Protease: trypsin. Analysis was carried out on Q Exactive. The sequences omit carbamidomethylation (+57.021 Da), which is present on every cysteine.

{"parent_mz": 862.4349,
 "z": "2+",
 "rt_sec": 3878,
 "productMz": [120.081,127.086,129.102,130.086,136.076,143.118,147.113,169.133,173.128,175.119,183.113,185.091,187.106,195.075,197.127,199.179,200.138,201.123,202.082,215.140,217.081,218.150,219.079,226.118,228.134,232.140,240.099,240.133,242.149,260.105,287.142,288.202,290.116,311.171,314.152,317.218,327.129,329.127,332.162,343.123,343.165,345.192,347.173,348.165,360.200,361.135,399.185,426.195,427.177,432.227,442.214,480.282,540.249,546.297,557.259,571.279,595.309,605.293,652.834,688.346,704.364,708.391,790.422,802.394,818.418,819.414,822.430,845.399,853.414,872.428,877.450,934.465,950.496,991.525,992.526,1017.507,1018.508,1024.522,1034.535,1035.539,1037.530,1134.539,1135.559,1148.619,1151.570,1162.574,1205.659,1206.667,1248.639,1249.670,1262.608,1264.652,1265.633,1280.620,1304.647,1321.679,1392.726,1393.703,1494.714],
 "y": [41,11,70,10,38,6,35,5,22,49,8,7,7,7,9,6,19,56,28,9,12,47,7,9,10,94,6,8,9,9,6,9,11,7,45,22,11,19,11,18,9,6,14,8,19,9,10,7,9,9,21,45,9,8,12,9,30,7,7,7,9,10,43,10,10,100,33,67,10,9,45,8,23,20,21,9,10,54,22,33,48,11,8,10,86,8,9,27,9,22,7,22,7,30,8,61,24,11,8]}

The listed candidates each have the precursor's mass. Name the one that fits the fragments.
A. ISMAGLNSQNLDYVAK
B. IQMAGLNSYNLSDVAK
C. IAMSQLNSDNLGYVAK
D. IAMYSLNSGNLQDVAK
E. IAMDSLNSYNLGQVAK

Selected: A, ISMAGLNSQNLDYVAK. Matched b and y ions by option: 15 for A, 4 for B, 5 for C, 3 for D and 4 for E.

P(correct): 99%
Annotation: y1-H2O 129.10, y1-NH3 130.09, imm Y 136.08, y1 147.11, a2 173.13, b2-H2O 183.11, y2-H2O 200.14, b2 201.12, y2 218.15, int(AGL) 242.15, int(MAG) 260.11, int(SMA) 290.12, b3-H2O 314.15, y3 317.22, b3 332.16, b5-H2O 442.21, y4 480.28, y5 595.31, y12-NH3++ 652.83, y13-NH3++ 688.35, y6 708.39, y7 822.43, y8 950.50, y9 1037.53, y10-NH3 1134.54, y10 1151.57, y11 1264.65, y12-NH3 1304.65, y12 1321.68, y13 1392.73